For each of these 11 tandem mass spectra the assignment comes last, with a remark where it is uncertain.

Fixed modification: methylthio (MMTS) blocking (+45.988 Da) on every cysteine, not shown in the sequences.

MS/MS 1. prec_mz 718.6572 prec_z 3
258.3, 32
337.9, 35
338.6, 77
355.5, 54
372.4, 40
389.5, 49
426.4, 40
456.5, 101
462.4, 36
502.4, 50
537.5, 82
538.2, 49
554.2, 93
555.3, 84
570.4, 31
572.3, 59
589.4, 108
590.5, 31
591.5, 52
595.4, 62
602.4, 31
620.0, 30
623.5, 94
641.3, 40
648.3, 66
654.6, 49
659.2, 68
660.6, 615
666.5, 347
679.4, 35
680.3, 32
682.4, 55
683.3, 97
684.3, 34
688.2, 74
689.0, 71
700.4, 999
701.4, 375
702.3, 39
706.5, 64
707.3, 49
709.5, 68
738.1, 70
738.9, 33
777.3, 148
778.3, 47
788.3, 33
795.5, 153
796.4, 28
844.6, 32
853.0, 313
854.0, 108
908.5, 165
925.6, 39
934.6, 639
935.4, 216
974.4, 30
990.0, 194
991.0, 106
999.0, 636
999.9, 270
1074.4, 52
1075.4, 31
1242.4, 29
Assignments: [(456.5, "y7^2+"), (570.4, "y9^2+"), (620.0, "y10^2+"), (623.5, "y15^3+"), (660.6, "b17^3+"), (666.5, "y16^3+"), (700.4, "y5-NH3"), (701.4, "y5-NH3 iso1"), (738.1, "y12^2+"), (795.5, "y13^2+"), (853.0, "y14^2+"), (908.5, "b16^2+"), (934.6, "y15^2+"), (990.0, "b17^2+ or y16-H2O^2+"), (999.0, "y16^2+")]
Putative peptide: GVEYDDVHVLDGHSYEYR picked at isotope +1
Posterior probability: 99%
Mods: none | Calculated mass: 2151.9498 Da | Bond coverage: 10 of 17 | Order not fixed by the main ion series: G1-V2, V7-H8, L10-D11, G12-E16

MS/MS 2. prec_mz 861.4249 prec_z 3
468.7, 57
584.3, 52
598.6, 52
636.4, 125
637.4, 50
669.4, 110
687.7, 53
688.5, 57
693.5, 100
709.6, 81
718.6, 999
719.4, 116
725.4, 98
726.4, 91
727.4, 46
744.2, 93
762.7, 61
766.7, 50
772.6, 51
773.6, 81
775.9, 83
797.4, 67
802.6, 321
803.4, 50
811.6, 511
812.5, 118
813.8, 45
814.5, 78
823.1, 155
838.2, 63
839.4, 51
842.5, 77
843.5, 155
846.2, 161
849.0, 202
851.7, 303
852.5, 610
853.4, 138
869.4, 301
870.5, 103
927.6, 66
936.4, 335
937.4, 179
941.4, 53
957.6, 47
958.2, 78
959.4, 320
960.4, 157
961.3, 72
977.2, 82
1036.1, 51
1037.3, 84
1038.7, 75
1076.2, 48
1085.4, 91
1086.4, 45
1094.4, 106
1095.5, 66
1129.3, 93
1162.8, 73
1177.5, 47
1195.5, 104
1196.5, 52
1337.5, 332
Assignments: [(468.7, "y7^2+"), (693.5, "b12^2+"), (744.2, "b13^2+"), (811.6, "y14^2+"), (813.8, "b15-H2O^2+"), (823.1, "b15^2+"), (839.4, "y6"), (846.2, "b7"), (936.4, "y7"), (937.4, "y7 iso1"), (941.4, "b8-H2O"), (959.4, "b8"), (960.4, "b8 iso1"), (1094.4, "y9"), (1095.5, "y9 iso1"), (1177.5, "y10-H2O"), (1195.5, "y10"), (1196.5, "y10 iso1")]
Putative peptide: SFKEPQEIPDDVTGTPIQEFFR picked at isotope +2
Posterior probability: 90%
Mods: none | Calculated mass: 2579.2544 Da | Bond coverage: 6 of 21 | Order not fixed by the main ion series: S1-E7, P9-V12, G14-T15, I17-R22

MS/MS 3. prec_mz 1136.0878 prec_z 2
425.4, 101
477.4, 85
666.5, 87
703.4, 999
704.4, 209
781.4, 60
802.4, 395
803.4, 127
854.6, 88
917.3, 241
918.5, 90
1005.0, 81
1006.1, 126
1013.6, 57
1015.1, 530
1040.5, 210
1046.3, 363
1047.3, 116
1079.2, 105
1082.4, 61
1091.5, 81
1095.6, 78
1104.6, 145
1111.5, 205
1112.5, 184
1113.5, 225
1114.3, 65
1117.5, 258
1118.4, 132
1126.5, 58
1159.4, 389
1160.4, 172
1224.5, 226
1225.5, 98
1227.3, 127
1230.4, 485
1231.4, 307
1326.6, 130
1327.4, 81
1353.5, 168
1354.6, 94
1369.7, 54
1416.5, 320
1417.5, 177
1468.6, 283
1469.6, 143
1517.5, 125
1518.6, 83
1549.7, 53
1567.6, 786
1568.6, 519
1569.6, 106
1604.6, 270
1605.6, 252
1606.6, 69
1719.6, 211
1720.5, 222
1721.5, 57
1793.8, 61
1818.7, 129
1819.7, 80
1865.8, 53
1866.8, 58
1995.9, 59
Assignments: [(666.5, "b6"), (703.4, "y6"), (704.4, "y6 iso1"), (802.4, "y7"), (803.4, "y7 iso1"), (917.3, "y8"), (918.5, "y8 iso1"), (1015.1, "y18^2+"), (1040.5, "b9"), (1046.3, "y9"), (1047.3, "y9 iso1"), (1079.2, "y19^2+"), (1111.5, "b10"), (1126.5, "prec-H2O^2+"), (1159.4, "y10"), (1160.4, "y10 iso1"), (1224.5, "b11"), (1225.5, "b11 iso1"), (1230.4, "y11"), (1231.4, "y11 iso1"), (1353.5, "b12"), (1354.6, "b12 iso1"), (1416.5, "y12"), (1417.5, "y12 iso1"), (1468.6, "b13"), (1469.6, "b13 iso1"), (1517.5, "y13"), (1518.6, "y13 iso1"), (1549.7, "b14-H2O"), (1567.6, "b14"), (1568.6, "b14 iso1"), (1604.6, "y14"), (1605.6, "y14 iso1"), (1719.6, "y15"), (1720.5, "y15 iso1"), (1793.8, "b16"), (1818.7, "y16"), (1819.7, "y16 iso1"), (1995.9, "b18")]
Putative peptide: IKPIVDSTWALEDVPEAMQK picked at isotope +1
Posterior probability: 99%
Mods: none | Calculated mass: 2269.1664 Da | Bond coverage: 15 of 19 | Order not fixed by the main ion series: P3-I4, P15-E16, A17-M18, Q19-K20

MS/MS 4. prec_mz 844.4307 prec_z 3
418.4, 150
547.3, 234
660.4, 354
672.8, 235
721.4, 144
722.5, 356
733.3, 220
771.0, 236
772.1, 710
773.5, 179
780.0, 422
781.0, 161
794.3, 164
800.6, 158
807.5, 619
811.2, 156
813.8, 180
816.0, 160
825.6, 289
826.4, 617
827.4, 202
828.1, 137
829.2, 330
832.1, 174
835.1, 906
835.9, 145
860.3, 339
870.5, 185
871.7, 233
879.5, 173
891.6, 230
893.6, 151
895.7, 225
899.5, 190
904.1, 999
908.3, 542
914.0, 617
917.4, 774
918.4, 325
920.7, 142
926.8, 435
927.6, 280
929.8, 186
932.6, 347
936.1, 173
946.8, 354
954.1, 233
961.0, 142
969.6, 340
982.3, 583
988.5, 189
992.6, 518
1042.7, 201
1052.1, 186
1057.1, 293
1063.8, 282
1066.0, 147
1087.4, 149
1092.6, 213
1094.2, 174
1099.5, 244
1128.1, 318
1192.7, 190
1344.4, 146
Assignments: [(547.3, "y5"), (660.4, "y6"), (672.8, "b14^2+"), (722.5, "b15^2+"), (772.1, "b16^2+"), (773.5, "y7"), (807.5, "b17^2+"), (860.3, "y8"), (870.5, "b19-H2O^2+"), (879.5, "b19^2+"), (899.5, "y9-H2O"), (917.4, "y9"), (918.4, "y9 iso1"), (936.1, "b20^2+"), (988.5, "y10"), (992.6, "b21^2+"), (1052.1, "y22^2+"), (1057.1, "b22^2+"), (1087.4, "y11"), (1092.6, "b23^2+"), (1128.1, "b24^2+"), (1192.7, "b25^2+"), (1344.4, "b14")]
Putative peptide: AQDIEAGDGTTSVVVVAGSLLEAAEK picked at isotope +1
Posterior probability: 90%
Mods: none | Calculated mass: 2529.2810 Da | Bond coverage: 13 of 25 | Order not fixed by the main ion series: A1-I4, E5-V14

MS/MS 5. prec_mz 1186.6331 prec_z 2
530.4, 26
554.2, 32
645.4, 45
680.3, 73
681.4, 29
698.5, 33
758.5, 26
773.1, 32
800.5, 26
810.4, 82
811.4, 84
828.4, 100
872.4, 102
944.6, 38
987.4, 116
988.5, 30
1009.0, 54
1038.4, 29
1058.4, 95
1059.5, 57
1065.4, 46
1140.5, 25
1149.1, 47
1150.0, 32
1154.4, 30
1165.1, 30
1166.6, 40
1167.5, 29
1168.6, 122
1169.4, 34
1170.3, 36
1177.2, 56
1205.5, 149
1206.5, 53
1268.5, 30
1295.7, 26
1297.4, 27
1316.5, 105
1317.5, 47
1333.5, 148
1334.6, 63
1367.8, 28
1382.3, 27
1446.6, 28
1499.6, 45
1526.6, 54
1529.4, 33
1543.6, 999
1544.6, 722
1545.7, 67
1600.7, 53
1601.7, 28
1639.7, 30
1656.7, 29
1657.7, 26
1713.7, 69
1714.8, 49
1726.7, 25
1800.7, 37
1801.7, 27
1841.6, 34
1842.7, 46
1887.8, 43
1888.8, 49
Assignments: [(554.2, "b5-NH3"), (800.5, "a8"), (810.4, "b8-H2O"), (811.4, "b8-NH3"), (828.4, "b8"), (872.4, "y8"), (987.4, "y9"), (988.5, "y9 iso1"), (1009.0, "y19^2+"), (1038.4, "b10"), (1058.4, "y10"), (1059.5, "y10 iso1"), (1166.6, "b11"), (1167.5, "b11 iso1"), (1177.2, "prec-H2O^2+"), (1205.5, "y11"), (1206.5, "y11 iso1"), (1295.7, "b12-H2O"), (1316.5, "y12-NH3"), (1317.5, "y12-NH3 iso1"), (1333.5, "y12"), (1334.6, "y12 iso1"), (1446.6, "y13"), (1499.6, "b14"), (1526.6, "y14-NH3"), (1543.6, "y14"), (1544.6, "y14 iso1"), (1639.7, "y15-NH3"), (1656.7, "y15"), (1657.7, "y15 iso1"), (1726.7, "b16"), (1887.8, "y18"), (1888.8, "y18 iso1")]
Putative peptide: QLLESSGLPIQFADNLDQAALK picked at isotope +1
Posterior probability: 99%
Mods: none | Calculated mass: 2370.2431 Da | Bond coverage: 11 of 21 | Order not fixed by the main ion series: Q1-L3, S5-G7, N15-L16, D17-K22

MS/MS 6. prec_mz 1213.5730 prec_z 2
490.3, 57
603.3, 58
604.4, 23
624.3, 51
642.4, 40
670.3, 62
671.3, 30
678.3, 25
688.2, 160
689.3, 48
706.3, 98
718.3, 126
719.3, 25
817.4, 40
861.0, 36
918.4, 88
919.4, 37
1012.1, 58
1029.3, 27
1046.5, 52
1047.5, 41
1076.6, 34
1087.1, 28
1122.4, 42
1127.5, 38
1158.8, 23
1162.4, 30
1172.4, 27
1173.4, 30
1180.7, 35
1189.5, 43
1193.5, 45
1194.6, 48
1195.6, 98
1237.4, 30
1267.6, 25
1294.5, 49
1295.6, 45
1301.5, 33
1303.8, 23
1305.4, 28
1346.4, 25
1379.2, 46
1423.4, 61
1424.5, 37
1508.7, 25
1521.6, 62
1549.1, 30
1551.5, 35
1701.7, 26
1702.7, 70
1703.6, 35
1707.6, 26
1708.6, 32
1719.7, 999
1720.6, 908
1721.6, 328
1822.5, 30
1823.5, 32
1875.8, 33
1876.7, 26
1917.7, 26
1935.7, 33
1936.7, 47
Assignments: [(603.3, "y4"), (604.4, "y4 iso1"), (678.3, "a7"), (688.2, "b7-H2O"), (706.3, "b7"), (718.3, "y5"), (719.3, "y5 iso1"), (817.4, "y6"), (918.4, "y7"), (919.4, "y7 iso1"), (1012.1, "y17^2+"), (1046.5, "y8"), (1047.5, "y8 iso1"), (1076.6, "y18^2+"), (1193.5, "y9"), (1294.5, "y10"), (1295.6, "y10 iso1"), (1701.7, "y14-H2O"), (1702.7, "y14-NH3"), (1703.6, "y14-NH3 iso1"), (1707.6, "b16"), (1708.6, "b16 iso1"), (1719.7, "y14"), (1720.6, "y14 iso1"), (1875.8, "y16"), (1876.7, "y16 iso1"), (1935.7, "b18"), (1936.7, "b18 iso1")]
Putative peptide: TATEM(ox)GVPAQETFQTVDLWER picked at isotope +1
Posterior probability: 98%
Mods: oxidation on M5 | Calculated mass: 2424.1267 Da | Bond coverage: 12 of 20 | Order not fixed by the main ion series: T1-T3, G6-V7, P8-E11, W19-R21

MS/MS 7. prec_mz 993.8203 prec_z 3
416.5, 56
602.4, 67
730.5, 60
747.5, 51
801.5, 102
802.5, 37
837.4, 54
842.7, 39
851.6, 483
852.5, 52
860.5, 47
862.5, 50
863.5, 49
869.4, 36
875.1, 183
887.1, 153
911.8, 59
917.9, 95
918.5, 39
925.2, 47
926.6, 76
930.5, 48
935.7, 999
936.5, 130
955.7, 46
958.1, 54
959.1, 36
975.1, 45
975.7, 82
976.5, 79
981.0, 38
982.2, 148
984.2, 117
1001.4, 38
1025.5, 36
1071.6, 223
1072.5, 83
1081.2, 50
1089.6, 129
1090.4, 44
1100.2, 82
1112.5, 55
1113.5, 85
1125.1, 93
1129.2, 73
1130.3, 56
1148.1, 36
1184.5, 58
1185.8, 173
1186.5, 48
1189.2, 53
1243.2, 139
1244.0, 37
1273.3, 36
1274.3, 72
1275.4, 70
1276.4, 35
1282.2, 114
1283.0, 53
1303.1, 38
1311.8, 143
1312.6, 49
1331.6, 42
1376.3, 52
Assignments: [(602.4, "y5"), (801.5, "y7"), (802.5, "y7 iso1"), (837.4, "b7"), (851.6, "b14-H2O^2+"), (860.5, "b14^2+"), (875.1, "y22^3+"), (917.9, "y23^3+"), (930.5, "y8"), (935.7, "b24^3+"), (958.1, "y16^2+"), (1001.4, "y9"), (1071.6, "y18^2+"), (1089.6, "b18^2+"), (1112.5, "y10-H2O"), (1113.5, "y10-NH3"), (1125.1, "b19^2+"), (1129.2, "y19^2+"), (1185.8, "y20^2+"), (1189.2, "b20^2+"), (1243.2, "y21^2+"), (1282.2, "b22^2+"), (1311.8, "y22^2+"), (1331.6, "b11-H2O"), (1376.3, "y23^2+")]
Putative peptide: NLEHDLDNIREQIEEEAEAKADIQR picked at isotope +1
Posterior probability: 99%
Mods: none | Calculated mass: 2977.4377 Da | Bond coverage: 15 of 24 | Order not fixed by the main ion series: N1-L2, N8-I9, R10-E14, A21-D22, I23-Q24

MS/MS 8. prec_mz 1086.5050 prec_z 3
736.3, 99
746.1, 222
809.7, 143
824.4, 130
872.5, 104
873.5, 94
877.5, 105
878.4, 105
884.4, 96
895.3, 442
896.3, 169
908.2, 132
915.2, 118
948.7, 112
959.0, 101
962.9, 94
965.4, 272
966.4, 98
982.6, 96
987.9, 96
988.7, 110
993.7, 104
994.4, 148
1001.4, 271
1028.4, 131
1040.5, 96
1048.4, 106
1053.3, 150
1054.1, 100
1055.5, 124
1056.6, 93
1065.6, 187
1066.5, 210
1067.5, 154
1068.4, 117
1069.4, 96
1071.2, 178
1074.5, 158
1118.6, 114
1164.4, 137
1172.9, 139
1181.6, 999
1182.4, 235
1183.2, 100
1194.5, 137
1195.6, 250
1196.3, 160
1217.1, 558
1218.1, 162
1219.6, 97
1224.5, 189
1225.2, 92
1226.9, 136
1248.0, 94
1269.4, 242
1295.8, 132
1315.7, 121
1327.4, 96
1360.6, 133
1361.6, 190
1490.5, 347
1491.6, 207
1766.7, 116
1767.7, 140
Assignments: [(736.3, "b7-NH3"), (809.7, "y14^2+"), (824.4, "b8"), (878.4, "b9-NH3"), (895.3, "b9"), (896.3, "b9 iso1"), (908.2, "y7"), (965.4, "y8"), (966.4, "y8 iso1"), (1048.4, "y9-H2O"), (1066.5, "y9"), (1067.5, "y9 iso1"), (1074.5, "b11-NH3 or y18-H2O^2+"), (1181.6, "y20^2+"), (1194.5, "y10"), (1217.1, "y21^2+"), (1219.6, "b12"), (1490.5, "y13"), (1491.6, "y13 iso1"), (1766.7, "b16"), (1767.7, "b16 iso1")]
Putative peptide: QPAEQQAAAPVQQYQQPAQQTGPCSWEIK picked at isotope +1
Posterior probability: 70%
Not ruled out: QPAEQQAAAPVQQ(deam)YQQPAQQTGPCSWEIK (5%); QPAEQQAAAPVQQYQ(deam)QPAQQTGPCSWEIK (5%); something else (20%)

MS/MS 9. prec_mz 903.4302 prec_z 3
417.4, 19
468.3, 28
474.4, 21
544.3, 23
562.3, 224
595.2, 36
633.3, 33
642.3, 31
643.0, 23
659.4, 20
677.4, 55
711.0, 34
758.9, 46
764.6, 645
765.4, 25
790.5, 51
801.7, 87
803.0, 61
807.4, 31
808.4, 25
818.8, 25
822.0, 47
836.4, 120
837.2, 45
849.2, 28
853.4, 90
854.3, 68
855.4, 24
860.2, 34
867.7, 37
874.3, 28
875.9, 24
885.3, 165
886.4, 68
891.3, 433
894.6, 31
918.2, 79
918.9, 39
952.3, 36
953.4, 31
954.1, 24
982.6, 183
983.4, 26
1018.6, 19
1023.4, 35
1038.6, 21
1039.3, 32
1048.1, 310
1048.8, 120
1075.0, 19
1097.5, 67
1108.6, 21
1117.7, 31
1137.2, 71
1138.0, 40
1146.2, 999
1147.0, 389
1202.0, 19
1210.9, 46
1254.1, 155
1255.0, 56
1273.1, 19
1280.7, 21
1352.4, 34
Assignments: [(595.2, "b6-H2O"), (642.3, "y12^2+"), (711.0, "y13^2+"), (764.6, "y21^3+"), (801.7, "y22-H2O^3+"), (803.0, "y15^2+"), (836.4, "y23^3+"), (867.7, "y16^2+"), (918.2, "y17^2+"), (982.6, "y18^2+"), (1038.6, "y9"), (1048.1, "y19^2+"), (1097.5, "y20^2+"), (1117.7, "b21^2+"), (1146.2, "y21^2+"), (1210.9, "y22^2+"), (1254.1, "y23^2+")]
Putative peptide: EASEPVMETEALHGTSGEHLKTPEK picked at isotope +1
Posterior probability: 99%
Mods: none | Calculated mass: 2706.2807 Da | Bond coverage: 13 of 24 | Order not fixed by the main ion series: E1-A2, A11-L12, G14-S16, G17-K21, T22-K25

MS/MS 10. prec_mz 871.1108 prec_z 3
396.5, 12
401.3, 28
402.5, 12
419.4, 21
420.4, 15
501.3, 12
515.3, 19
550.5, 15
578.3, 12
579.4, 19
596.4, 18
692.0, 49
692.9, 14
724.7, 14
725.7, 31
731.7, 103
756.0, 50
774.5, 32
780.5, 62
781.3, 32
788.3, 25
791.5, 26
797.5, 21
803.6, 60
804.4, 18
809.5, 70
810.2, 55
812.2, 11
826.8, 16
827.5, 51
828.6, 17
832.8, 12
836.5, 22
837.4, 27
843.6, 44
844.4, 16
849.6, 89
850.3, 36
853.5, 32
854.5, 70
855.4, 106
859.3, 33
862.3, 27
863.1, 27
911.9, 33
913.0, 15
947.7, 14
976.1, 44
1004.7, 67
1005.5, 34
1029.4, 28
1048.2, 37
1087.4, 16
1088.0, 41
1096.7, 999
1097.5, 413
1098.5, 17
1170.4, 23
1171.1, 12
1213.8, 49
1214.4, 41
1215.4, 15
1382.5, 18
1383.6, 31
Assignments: [(419.4, "b4"), (692.0, "y14^2+"), (731.7, "y25^3+"), (788.3, "b9"), (911.9, "y20^2+"), (1004.7, "y23^2+"), (1048.2, "y24^2+"), (1096.7, "y25^2+"), (1170.4, "y26^2+"), (1213.8, "y27^2+")]
Putative peptide: LASM(ox)PSGGAVAAAGAPAGGAPAAEKKEEK picked at isotope +1
Posterior probability: 99%
Mods: oxidation on M4 | Calculated mass: 2609.3119 Da | Bond coverage: 7 of 28 | Order not fixed by the main ion series: L1-A2, G7-A9, V10-A15, P16-K29

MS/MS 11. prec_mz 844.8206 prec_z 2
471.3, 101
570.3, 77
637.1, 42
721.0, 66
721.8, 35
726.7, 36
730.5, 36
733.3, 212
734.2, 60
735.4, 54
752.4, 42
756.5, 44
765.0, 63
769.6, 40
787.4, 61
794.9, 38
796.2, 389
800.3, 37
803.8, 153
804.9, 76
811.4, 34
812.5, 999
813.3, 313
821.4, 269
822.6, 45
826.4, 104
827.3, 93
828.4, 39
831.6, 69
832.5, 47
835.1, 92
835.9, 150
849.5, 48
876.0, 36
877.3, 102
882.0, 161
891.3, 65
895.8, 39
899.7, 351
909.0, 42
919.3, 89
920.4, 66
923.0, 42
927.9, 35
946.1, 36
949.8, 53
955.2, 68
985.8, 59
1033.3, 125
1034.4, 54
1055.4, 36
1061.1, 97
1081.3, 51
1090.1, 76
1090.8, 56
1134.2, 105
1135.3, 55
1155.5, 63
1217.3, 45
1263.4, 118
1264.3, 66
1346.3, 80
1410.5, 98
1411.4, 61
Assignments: [(471.3, "y3"), (570.3, "y4"), (637.1, "b5-H2O"), (733.3, "y5"), (734.2, "y5 iso1"), (835.1, "prec-H2O^2+"), (919.3, "y7"), (920.4, "y7 iso1"), (955.2, "b8"), (1033.3, "y8"), (1034.4, "y8 iso1"), (1134.2, "y9"), (1135.3, "y9 iso1"), (1217.3, "b10"), (1263.4, "y10"), (1264.3, "y10 iso1"), (1346.3, "b11-H2O"), (1410.5, "y11"), (1411.4, "y11 iso1")]
Putative peptide: CKM(ox)ETNADYVFCR picked at isotope +1
Posterior probability: 99%
Mods: oxidation on M3 | Calculated mass: 1686.6333 Da | Bond coverage: 8 of 12 | Order not fixed by the main ion series: C1-K2, A7-D8, F11-R13

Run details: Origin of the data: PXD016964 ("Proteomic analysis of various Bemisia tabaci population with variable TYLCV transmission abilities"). The sample comes from Bemisia tabaci. The sample: material: whole adult insects; medium: cotton seedlings. The protease used was trypsin. These spectra were measured on LTQ Orbitrap Velos. The fragment scans are low resolution (about ±0.5 m/z).